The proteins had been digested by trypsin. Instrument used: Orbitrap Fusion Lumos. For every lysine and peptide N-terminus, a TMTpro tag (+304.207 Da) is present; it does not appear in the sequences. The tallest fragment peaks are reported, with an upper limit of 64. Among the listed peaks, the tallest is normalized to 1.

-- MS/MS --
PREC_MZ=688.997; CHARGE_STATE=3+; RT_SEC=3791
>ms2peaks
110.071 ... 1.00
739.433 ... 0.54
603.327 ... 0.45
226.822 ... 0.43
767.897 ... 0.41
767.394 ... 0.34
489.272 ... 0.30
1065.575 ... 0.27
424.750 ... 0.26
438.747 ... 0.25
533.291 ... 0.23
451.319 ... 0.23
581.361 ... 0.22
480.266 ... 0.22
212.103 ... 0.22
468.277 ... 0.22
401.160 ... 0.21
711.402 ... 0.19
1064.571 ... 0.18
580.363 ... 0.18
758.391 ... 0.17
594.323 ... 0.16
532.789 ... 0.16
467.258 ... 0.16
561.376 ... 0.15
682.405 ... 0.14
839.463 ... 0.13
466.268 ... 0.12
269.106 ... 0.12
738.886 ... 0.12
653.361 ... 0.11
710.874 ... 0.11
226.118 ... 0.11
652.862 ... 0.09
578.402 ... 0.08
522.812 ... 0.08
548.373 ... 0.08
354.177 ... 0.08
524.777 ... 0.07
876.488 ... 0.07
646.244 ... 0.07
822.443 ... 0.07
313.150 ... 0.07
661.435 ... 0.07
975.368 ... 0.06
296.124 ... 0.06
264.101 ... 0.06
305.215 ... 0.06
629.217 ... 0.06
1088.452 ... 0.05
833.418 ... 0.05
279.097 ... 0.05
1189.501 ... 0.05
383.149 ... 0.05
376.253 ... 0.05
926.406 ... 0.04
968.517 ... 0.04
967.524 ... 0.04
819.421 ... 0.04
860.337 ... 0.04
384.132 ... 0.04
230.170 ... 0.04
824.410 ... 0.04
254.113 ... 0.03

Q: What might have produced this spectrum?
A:
* YITGHTLDVN[+0.9840]GGMHMN | 99%

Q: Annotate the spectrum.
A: imm H = 110.071, y2 = 264.101, int. MH = 269.106, intact tag = 305.215, y3-18 = 383.149, y3-17 = 384.132, y3 = 401.160, b5^2 = 438.747, b1 = 468.277, b6-18^2 = 480.266, b6^2 = 489.272, b2 = 581.361, b8-18^2 = 594.323, b8^2 = 603.327, y6-17 = 629.217, y6 = 646.244, b9^2 = 652.862, b9^2 iso1 = 653.361, b3 = 682.405, b11^2 = 738.886, b4 = 739.433, b12-18^2 = 758.391, b12^2 = 767.394, b12^2 iso1 = 767.897, b13-17^2 = 824.410, y8 = 860.337, b5 = 876.488, y9 = 975.368, y10 = 1088.452, y11 = 1189.501